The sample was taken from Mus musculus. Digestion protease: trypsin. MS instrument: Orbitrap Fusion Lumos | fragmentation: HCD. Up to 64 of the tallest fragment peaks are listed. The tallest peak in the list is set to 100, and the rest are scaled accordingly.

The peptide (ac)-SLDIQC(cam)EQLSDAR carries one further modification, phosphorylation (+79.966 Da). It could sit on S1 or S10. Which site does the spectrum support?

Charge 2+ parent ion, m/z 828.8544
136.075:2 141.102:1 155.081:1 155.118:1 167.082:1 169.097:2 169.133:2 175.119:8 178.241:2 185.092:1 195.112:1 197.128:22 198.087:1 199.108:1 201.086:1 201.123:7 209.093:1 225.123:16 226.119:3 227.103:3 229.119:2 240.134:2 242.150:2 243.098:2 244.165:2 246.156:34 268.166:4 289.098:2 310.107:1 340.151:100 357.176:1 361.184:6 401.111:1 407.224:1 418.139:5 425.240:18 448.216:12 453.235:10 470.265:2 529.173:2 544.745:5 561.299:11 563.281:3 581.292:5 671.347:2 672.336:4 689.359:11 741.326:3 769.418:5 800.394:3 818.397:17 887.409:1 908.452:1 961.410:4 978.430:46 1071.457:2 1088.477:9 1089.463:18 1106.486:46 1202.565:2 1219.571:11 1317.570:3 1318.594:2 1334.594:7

For y7 at 818.397, y8 at 978.430 and y9 at 1106.486, S1 gives a match and placement on S10 gives none. The site is S1, and the peptide is written (ac)-S(ph)LDIQC(cam)EQLSDAR.

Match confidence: 99%
Annotated peaks:
* 175.12 = y1
* 201.12 = int. LS
* 225.12 = b2-H3PO4
* 229.12 = int. LD
* 242.15 = int. IQ
* 246.16 = y2
* 289.10 = int. QC(cam)
* 340.15 = b3-H3PO4
* 357.18 = int. DIQ
* 361.18 = y3
* 418.14 = int. QC(cam)E
* 448.22 = y4
* 453.24 = b4-H3PO4
* 544.75 = y9-H2O++
* 561.30 = y5
* 581.29 = b5-H3PO4
* 671.35 = y6-H2O
* 672.34 = y6-NH3
* 689.36 = y6
* 741.33 = b6-H3PO4
* 800.39 = y7-H2O
* 818.40 = y7
* 961.41 = y8-NH3
* 978.43 = y8
* 1088.48 = y9-H2O
* 1089.46 = y9-NH3
* 1106.49 = y9
* 1219.57 = y10
* 1317.57 = y11-NH3
* 1334.59 = y11